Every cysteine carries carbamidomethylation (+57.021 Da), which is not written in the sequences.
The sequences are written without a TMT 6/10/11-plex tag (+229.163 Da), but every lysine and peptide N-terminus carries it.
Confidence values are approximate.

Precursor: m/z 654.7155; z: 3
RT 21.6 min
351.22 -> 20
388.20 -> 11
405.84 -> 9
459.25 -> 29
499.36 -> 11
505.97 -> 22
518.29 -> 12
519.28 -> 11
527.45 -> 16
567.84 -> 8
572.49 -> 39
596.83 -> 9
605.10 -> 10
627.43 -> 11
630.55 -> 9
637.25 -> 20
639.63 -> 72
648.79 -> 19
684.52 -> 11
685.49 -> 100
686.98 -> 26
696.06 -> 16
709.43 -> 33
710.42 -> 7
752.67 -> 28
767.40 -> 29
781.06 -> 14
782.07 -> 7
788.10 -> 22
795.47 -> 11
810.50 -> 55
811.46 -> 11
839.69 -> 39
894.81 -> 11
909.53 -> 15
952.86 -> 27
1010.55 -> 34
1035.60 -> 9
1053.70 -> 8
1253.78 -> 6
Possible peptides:
1) AVVGEPGITVTHLAVNR (very strong)
PTMs: only the fixed ones
Molecular formula: C84[13C]4H149N24[15N]O25
Matched intensity: 80%
Bonds covered: 11 of 16
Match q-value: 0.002
Protein match: Transketolase (TKT, P29401)
Precursor neutral mass: 1961.125 Da
Fragment annotation:
388.20	y3
405.84	y7^2+
459.25	y4
499.36	b3
505.97	y9^2+
518.29	b9-H2O^2+
527.45	b9^2+
567.84	b10-H2O^2+
572.49	y5
627.43	b11^2+
630.55	y12-H2O^2+
639.63	y12^2+
648.79	precursor-H2O^3+
685.49	b5
686.98	b12-H2O^2+
696.06	b12^2+
709.43	y6
710.42	y6 isotope
752.67	b13^2+
788.10	b14^2+
810.50	y7
811.46	y7 isotope
839.69	b7
894.81	b16^2+
909.53	y8
1010.55	y9
1035.60	b9-H2O
1053.70	b9
1253.78	b11

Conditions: Sample organism: Homo sapiens. Experimental condition: material: cell line lysate. enzyme=trypsin. The measurements used Orbitrap Fusion as the mass spectrometer and CID for fragmentation. Low-resolution MS/MS; allow 0.5 m/z on fragment masses.